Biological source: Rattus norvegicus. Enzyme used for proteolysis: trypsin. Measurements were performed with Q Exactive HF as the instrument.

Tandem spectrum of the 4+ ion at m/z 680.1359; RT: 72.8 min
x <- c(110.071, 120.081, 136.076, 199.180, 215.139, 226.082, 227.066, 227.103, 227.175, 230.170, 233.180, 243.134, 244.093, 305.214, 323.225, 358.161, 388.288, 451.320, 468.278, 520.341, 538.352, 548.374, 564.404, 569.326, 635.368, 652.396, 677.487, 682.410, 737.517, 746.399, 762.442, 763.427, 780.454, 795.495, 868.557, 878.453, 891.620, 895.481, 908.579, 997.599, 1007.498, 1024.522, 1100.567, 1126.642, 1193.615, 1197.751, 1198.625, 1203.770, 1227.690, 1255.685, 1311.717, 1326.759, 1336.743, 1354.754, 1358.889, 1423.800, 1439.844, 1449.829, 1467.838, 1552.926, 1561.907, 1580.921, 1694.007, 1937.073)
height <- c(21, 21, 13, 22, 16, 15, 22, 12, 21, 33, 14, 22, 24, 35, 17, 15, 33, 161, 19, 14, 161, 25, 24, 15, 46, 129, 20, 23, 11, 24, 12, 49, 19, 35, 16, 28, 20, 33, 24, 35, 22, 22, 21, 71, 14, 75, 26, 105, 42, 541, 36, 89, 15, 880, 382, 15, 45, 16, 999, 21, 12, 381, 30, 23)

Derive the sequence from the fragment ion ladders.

Precursor record: m/z 680.1359 | charge 4+ | neutral mass 2716.514 Da.

y ladder, read from the C-terminal end, beginning with water plus a proton (19.018):
y1 451.320: +432.302 = K(+304.21)
y2 538.352: +87.032 = S
y3 652.396: +114.044 = N
y4 780.454: +128.058 = Q
y5 895.481: +115.027 = D
y6 1024.522: +129.041 = E
From the last y ion to the whole peptide (MH+): 1693.00 = an unresolved gap

b series, read from the N-terminus, starting from a proton (1.007):
b1 737.517: +736.510 = K(+304.21) with the terminal +304.21
b2 868.557: +131.040 = M
b3 997.599: +129.042 = E
b4 1126.642: +129.043 = E
b5 1255.685: +129.043 = E
b6 1354.754: +99.069 = V
b7 1467.838: +113.084 = L/I
b8 1580.921: +113.083 = L/I
b9 1694.007: +113.086 = L/I

It matches [TMTpro]-K[TMTpro]MEEEVLLLEDQNSK[TMTpro], which is 2716.514 Da by calculation. Note that the steps do not separate L from I.

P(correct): 99%
Marked peaks:
| m/z | ion |
|---|---|
| 1467.838 | b7 |
| 1354.754 | b6 |
| 1255.685 | b5 |
| 1580.921 | b8 |
| 538.352 | y2 |
| 451.320 | y1 |
| 652.396 | y3 |
| 1326.759 | a6 |
| 1126.642 | b4 |
| 763.427 | y4-NH3 |
| 635.368 | y3-NH3 |
| 1439.844 | a7 |
| 1227.690 | a5 |
| 997.599 | b3 |
| 305.214 | cleaved tag |
| 895.481 | y5 |
| 1694.007 | b9 |
| 878.453 | y5-NH3 |
| 244.093 | int DQ |
| 243.134 | int LE |
| 1007.498 | y6-NH3 |
| 199.180 | int LL-CO |
| 1024.522 | y6 |
| 1552.926 | a8 |
| 227.175 | int LL |
| 780.454 | y4 |
| 1449.829 | b7-H2O |
| 868.557 | b2 |
| 215.139 | int LE-CO |
| 1336.743 | b6-H2O |
| 358.161 | int EEV |
| 520.341 | y2-H2O |
| 762.442 | y4-H2O |
| 737.517 | b1 |